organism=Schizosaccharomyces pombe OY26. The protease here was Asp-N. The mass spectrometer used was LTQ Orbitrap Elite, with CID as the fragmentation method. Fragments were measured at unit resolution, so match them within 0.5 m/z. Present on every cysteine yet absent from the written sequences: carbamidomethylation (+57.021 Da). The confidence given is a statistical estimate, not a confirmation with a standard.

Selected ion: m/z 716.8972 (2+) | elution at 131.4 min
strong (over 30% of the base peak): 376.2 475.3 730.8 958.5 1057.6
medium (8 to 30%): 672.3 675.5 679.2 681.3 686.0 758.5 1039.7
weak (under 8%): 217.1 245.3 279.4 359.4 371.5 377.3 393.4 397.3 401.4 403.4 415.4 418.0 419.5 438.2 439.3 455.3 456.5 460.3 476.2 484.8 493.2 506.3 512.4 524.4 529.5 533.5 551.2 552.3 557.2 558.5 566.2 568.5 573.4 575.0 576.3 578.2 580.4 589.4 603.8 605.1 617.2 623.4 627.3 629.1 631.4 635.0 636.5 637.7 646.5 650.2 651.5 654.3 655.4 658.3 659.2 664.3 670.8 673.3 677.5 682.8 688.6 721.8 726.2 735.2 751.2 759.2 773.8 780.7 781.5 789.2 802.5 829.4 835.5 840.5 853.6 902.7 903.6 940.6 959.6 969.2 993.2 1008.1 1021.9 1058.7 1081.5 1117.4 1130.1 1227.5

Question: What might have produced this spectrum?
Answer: (ac)-MNAAKSLSIVPFL
Certainty: secure, 99%

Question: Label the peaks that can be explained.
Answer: 958.5 b9, 1057.6 b10, 475.3 y4, 376.2 y3, 1039.7 b10-H2O, 758.5 b7, 675.5 y6, 959.6 b9 M+1, 1058.7 b10 M+1, 940.6 b9-H2O, 476.2 y4 M+1, 377.3 y3 M+1

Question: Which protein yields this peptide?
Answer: 5'-deoxynucleotidase hdd1 (hdd1, P87242), residues 1 to 13.

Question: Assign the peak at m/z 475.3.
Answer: m/z 475.3 corresponds to y4, i.e. the last 4 residues (VPFL), charge 1+.